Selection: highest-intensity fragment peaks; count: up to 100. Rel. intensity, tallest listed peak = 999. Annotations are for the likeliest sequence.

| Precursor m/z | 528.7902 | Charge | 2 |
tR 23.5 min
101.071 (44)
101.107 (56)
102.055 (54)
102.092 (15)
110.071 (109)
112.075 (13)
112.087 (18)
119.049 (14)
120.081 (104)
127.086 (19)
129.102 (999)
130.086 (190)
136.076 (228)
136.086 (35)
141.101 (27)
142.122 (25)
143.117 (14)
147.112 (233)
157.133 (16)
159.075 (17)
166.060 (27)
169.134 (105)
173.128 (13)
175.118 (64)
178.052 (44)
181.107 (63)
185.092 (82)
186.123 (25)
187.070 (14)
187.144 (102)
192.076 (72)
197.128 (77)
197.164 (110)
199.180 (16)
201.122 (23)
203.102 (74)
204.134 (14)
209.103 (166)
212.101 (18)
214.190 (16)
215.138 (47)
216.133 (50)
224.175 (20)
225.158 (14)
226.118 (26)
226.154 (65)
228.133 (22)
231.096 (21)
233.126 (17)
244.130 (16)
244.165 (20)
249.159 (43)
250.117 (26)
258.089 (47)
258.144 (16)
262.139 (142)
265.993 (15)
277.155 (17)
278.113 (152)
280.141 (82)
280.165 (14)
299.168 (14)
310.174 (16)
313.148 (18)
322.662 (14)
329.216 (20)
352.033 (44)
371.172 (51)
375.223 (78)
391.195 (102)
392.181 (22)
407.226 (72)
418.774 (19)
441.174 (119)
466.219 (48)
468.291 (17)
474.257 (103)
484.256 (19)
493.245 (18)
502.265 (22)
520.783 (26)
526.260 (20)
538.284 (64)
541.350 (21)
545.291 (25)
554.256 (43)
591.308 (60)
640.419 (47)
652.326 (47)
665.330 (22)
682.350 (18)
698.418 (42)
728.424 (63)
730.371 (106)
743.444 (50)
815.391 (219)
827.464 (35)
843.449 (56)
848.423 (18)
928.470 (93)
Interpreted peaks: 147.112 (y1) | 262.139 (y2) | 375.223 (y3) | 538.284 (y4) | 652.326 (y5) | 815.391 (y6) | 928.470 (y7) | 682.350 (b5) | 129.102 (y1-H2O) | 130.086 (y1-NH3) | 244.130 (y2-H2O) | 224.175 (b2-H2O) | 225.158 (b2-NH3) | 502.265 (b4-NH3) | 665.330 (b5-NH3) | 101.107 (a1) | 214.190 (a2) | 391.195 (internal-IYN) | 392.181 (internal-YLD) | 441.174 (internal-YNY) | 554.256 (internal-IYNY) | 136.076 (imm Y)
Best candidate: KIYNYLDK 0.99
Mods: none
Elemental formula: C50H77N11O14
Matched intensity: 45%
Species: Homo sapiens
Neutral mass: 1055.566 Da

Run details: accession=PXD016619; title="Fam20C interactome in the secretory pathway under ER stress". Sample source (organism): Homo sapiens. The proteins underwent trypsin digestion. Peptides were fragmented with HCD and the spectra were recorded on Q Exactive.